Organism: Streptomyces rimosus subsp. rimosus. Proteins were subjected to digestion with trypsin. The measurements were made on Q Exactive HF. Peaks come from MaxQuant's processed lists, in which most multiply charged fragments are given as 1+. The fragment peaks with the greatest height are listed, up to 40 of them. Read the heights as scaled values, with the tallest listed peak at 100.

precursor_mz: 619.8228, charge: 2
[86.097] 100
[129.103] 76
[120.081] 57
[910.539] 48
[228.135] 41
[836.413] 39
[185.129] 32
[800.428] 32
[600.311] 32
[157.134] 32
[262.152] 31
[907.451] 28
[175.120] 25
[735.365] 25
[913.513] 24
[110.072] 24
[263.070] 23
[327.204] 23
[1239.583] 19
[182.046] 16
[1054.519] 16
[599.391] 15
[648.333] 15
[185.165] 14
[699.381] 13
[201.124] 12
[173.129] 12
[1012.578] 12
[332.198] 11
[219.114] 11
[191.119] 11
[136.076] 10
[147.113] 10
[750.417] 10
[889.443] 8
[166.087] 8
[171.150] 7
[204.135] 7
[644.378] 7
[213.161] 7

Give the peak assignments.
175.120 = y1; 262.152 = y2; 648.333 = y6; 735.365 = y7; 836.413 = y8; 907.451 = y9; 1054.519 = y10; 185.129 = b2; 332.198 = b3; 889.443 = y9-H2O; 157.134 = a2; 173.129 = internal-SL-CO; 191.119 = internal-AF-CO; 201.124 = internal-SL; 219.114 = internal-AF; 86.097 = Imm-L/I; 120.081 = Imm-F

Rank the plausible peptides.
LAFATSSLADSR, near certain, 99%

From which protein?
DNA translocase SpoIIIE (spoIIIE, A0ABY3YYK5), residues 780 to 791.